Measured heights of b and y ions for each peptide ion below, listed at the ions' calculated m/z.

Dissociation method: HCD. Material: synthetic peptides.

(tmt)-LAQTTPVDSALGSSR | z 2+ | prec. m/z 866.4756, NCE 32
'175.119': 0.120 y1; '262.151': 0.030 y2; '343.254': 0.470 b1; '349.183': 0.020 y3; '406.204': 0.070 y4; '414.291': 0.350 b2
'519.289': 0.040 y5; '542.350': 0.310 b3; '590.326': 0.030 y6; '643.398': 0.240 b4; '677.358': 1.000 y7; '744.445': 0.450 b5
'792.385': 0.060 y8; '891.453': 0.010 y9; '940.567': 0.070 b7; '988.506': 0.450 y10; '1055.593': 0.440 b8; '1089.553': 0.170 y11
'1142.625': 0.050 b9; '1190.601': 0.250 y12; '1213.663': 0.090 b10; '1318.660': 0.160 y13; '1326.747': 0.060 b11; '1383.768': 0.030 b12
'1389.697': 0.390 y14; '1470.800': 0.020 b13; '1557.832': 0.050 b14

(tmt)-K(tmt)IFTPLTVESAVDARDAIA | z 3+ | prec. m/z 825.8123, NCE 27
'203.139': 0.091 y2; '424.294': 0.296 b3²⁺; '474.818': 0.728 b4²⁺; '579.886': 0.500 b6²⁺; '616.341': 0.954 y6; '630.410': 0.841 b7²⁺
'679.944': 0.659 b8²⁺; '731.368': 0.341 y7; '744.466': 1.000 b9²⁺; '764.404': 0.136 y15²⁺; '787.982': 0.477 b10²⁺; '823.500': 0.318 b11²⁺
'830.437': 0.387 y8; '847.581': 0.114 b3; '873.034': 0.296 b12²⁺; '901.474': 0.273 y9; '930.548': 0.841 b13²⁺; '948.628': 0.273 b4
'988.506': 0.546 y10; '1044.117': 0.114 b15²⁺; '1117.548': 0.523 y11; '1137.149': 0.227 b17²⁺; '1216.617': 0.227 y12; '1259.813': 0.091 b7
'1317.664': 0.227 y13; '1527.801': 0.182 y15

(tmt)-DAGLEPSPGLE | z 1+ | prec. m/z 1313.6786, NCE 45
'148.060': 0.070 y1; '261.145': 0.070 y2; '318.166': 0.020 y3; '345.197': 0.690 b1; '415.219': 0.110 y4; '416.234': 0.400 b2
'473.256': 1.000 b3; '586.340': 0.210 b4; '715.382': 0.090 b5; '812.435': 0.010 b6

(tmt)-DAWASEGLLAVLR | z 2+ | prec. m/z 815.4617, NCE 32
'175.119': 0.850 y1; '288.203': 0.120 y2; '345.197': 1.000 b1; '371.253': 0.010 y7²⁺; '387.271': 0.080 y3; '416.234': 0.790 b2
'458.309': 0.130 y4; '571.393': 0.090 y5; '602.314': 0.630 b3; '673.351': 0.490 b4; '684.477': 0.060 y6; '741.498': 0.550 y7
'760.383': 0.190 b5; '870.541': 0.150 y8; '889.425': 0.340 b6; '946.447': 0.340 b7; '957.573': 0.460 y9; '1028.610': 0.600 y10
'1059.531': 0.370 b8; '1172.615': 0.200 b9; '1214.689': 0.420 y11; '1243.652': 0.250 b10; '1285.726': 0.500 y12; '1342.720': 0.170 b11
'1455.804': 0.130 b12

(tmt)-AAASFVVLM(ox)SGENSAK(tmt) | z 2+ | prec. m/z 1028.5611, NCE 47
'301.207': 0.900 b1; '372.244': 0.920 b2; '376.276': 0.400 y1; '443.282': 0.750 b3; '447.313': 0.190 y2; '530.314': 1.000 b4
'534.345': 0.130 y3; '648.388': 0.100 y4; '677.382': 0.630 b5; '776.450': 0.360 b6; '834.452': 0.080 y6; '875.519': 0.130 b7
'921.484': 0.050 y7; '988.603': 0.020 b8

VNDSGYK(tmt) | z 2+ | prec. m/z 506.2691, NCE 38
'214.119': 0.320 b2; '329.146': 0.160 b3; '376.276': 1.000 y1; '539.339': 0.470 y2; '596.361': 0.970 y3; '683.393': 0.760 y4
'798.419': 0.720 y5; '912.462': 0.100 y6

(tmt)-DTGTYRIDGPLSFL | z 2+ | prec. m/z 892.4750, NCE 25
'279.170': 0.040 y2; '345.197': 0.170 b1; '366.202': 0.020 y3; '446.245': 0.030 b2; '503.266': 0.010 b3; '518.785': 0.010 b7²⁺
'576.298': 1.000 b8²⁺; '604.314': 0.010 b4; '604.809': 0.040 b9²⁺; '633.361': 0.340 y6; '653.335': 0.010 b10²⁺; '709.878': 0.150 b11²⁺
'748.388': 0.010 y7; '753.393': 0.180 b12²⁺; '767.377': 0.010 b5; '826.928': 0.290 b13²⁺; '861.472': 0.040 y8; '923.478': 0.010 b6
'1036.562': 0.020 b7; '1151.589': 0.340 b8; '1338.705': 0.020 y12; '1418.748': 0.010 b11; '1439.753': 0.050 y13

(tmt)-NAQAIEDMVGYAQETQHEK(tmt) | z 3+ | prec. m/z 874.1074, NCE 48
'321.692': 0.050 y3²⁺; '344.213': 0.370 b1; '376.276': 0.480 y1; '415.250': 0.380 b2; '505.318': 0.410 y2; '543.309': 0.910 b3
'614.346': 1.000 b4; '642.377': 0.190 y3; '727.430': 0.240 b5; '770.436': 0.030 y4; '856.473': 0.110 b6; '871.484': 0.030 y5
'971.500': 0.620 b7; '1102.540': 0.070 b8; '1103.536': 0.040 y17²⁺; '1258.630': 0.040 b10